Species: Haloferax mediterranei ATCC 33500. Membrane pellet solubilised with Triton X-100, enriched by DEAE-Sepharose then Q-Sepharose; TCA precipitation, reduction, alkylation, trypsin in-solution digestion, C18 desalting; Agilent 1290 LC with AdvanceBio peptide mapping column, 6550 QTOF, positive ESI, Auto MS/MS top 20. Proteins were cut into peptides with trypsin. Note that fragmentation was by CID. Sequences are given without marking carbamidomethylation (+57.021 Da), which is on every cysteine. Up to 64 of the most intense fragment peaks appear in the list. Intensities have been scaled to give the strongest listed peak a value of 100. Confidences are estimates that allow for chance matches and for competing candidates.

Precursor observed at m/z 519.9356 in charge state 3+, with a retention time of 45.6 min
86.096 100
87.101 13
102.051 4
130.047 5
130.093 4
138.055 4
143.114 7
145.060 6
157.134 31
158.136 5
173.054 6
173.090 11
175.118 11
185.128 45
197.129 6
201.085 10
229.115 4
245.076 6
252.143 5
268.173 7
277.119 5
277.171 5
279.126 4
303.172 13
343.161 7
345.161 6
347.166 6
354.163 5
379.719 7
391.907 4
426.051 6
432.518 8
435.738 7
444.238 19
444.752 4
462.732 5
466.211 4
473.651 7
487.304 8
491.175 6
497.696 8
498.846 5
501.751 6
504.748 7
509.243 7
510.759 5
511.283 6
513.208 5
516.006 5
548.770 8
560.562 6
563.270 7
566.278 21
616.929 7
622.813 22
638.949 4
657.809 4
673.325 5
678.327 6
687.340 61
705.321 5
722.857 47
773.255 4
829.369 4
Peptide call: IAELEDERDALAGR
Certainty: 99%
Could also be: none in contention
PTMs: none
Elemental formula: C64H108N20O25
Calculated monoisotopic mass: 1556.7794 Da
Bond coverage: 10 of 13
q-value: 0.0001
Protein match: Actinobacteria/chloroflexi VLRF1 release factor domain-containing protein (HFX_2662, I3R7Y0)
Neutral mass: 1556.785 Da
Order not fixed by the main ion series: R8-D9, A10-L11, A12-G13
Ion assignments:
* 86.096 = Imm-L/I
* 87.101 = Imm-L/I iso1
* 157.134 = a2
* 158.136 = a2 iso1
* 173.090 = int. AE-CO
* 175.118 = y1
* 185.128 = b2
* 201.085 = int. AE
* 245.076 = int. ED
* 303.172 = y3
* 379.719 = y7^2+
* 444.238 = y8^2+
* 487.304 = y5
* 501.751 = y9^2+
* 566.278 = y10^2+
* 622.813 = y11^2+
* 678.327 = y12-H2O^2+
* 687.340 = y12^2+
* 722.857 = y13^2+